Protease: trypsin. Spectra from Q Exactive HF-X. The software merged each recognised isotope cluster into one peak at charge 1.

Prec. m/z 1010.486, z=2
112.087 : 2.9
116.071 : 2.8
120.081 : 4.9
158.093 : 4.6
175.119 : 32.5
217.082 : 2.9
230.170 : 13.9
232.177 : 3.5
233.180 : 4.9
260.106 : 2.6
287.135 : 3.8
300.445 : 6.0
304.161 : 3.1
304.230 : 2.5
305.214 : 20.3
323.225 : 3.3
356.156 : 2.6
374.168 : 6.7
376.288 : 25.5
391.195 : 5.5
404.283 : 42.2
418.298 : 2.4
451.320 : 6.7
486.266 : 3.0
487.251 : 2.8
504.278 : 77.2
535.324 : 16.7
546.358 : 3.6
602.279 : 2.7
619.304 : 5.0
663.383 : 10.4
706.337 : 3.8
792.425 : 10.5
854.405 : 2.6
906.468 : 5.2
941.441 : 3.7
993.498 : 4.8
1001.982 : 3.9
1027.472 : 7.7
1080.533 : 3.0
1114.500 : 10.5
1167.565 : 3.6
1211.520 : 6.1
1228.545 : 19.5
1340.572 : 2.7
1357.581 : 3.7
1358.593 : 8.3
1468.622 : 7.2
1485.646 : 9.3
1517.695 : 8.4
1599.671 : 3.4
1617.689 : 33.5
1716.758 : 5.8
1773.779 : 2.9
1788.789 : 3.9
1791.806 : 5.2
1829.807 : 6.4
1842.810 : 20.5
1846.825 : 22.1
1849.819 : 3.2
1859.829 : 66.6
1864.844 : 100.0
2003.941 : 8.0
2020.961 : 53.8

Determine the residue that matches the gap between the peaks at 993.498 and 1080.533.
The peaks are 87.035 apart, matching serine (S) with residue mass 87.032.

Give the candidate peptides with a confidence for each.
[TMTpro]-VMQENSSSFSDLSER - secure, 99%

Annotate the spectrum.
112.09 (immonium R-NH3), 120.08 (immonium F), 158.09 (y1-NH3), 175.12 (y1), 217.08 (int(SE)), 260.11 (int(MQ)), 287.14 (y2-NH3), 304.16 (y2), 305.21 (whole tag), 374.17 (y3-NH3), 376.29 (a1), 391.20 (y3), 404.28 (b1), 486.27 (y4-H2O), 487.25 (y4-NH3), 504.28 (y4), 535.32 (b2), 602.28 (y5-NH3), 619.30 (y5), 663.38 (b3), 706.34 (y6), 792.43 (b4), 906.47 (b5), 993.50 (b6), 1027.47 (y9), 1080.53 (b7), 1114.50 (y10), 1167.57 (b8), 1211.52 (y11-NH3), 1228.55 (y11), 1340.57 (y12-NH3), 1357.58 (y12), 1468.62 (y13-NH3), 1485.65 (y13), 1599.67 (y14-NH3)

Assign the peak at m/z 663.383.
Peak at m/z 663.383, assigned b3: the first 3 residues (VMQ), charge 1+.

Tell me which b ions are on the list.
b1, b2, b3, b4, b5, b6, b7 and b8.

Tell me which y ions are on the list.
y1, y2, y3, y4, y5, y6, y9, y10, y11, y12 and y13.